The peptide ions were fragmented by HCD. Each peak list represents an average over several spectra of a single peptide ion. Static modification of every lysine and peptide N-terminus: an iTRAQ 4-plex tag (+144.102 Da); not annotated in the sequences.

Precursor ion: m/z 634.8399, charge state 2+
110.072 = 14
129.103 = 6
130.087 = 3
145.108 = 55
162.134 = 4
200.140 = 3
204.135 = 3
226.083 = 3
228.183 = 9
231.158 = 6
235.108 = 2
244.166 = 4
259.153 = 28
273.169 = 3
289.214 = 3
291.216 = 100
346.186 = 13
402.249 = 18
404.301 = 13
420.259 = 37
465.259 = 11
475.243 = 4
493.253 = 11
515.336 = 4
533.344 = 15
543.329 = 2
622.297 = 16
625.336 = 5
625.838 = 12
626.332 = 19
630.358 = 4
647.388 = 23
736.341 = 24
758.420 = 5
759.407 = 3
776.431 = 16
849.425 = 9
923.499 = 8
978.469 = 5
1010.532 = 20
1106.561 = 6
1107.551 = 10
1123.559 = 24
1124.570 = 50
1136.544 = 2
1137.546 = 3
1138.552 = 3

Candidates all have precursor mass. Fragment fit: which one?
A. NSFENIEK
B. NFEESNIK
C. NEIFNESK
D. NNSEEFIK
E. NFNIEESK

Answer: A
Matched fragment ions of the b and y series: 14 for A, 5 for B, 4 for C, 5 for D and 4 for E.

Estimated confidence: 99%
Explained peaks:
m/z 291.216: y1
m/z 145.108: tag ion
m/z 420.259: y2
m/z 259.153: b1
m/z 736.341: b5
m/z 647.388: y4
m/z 1010.532: y7
m/z 626.332: p-NH3++
m/z 402.249: y2-H2O
m/z 622.297: b4
m/z 776.431: y5
m/z 533.344: y3
m/z 346.186: b2
m/z 625.838: p-H2O++
m/z 493.253: b3
m/z 465.259: a3
m/z 849.425: b6
m/z 923.499: y6
m/z 231.158: a1
m/z 978.469: b7
m/z 758.420: y5-H2O
m/z 630.358: y4-NH3
m/z 475.243: b3-H2O
m/z 515.336: y3-H2O
m/z 759.407: y5-NH3
m/z 235.108: int. SF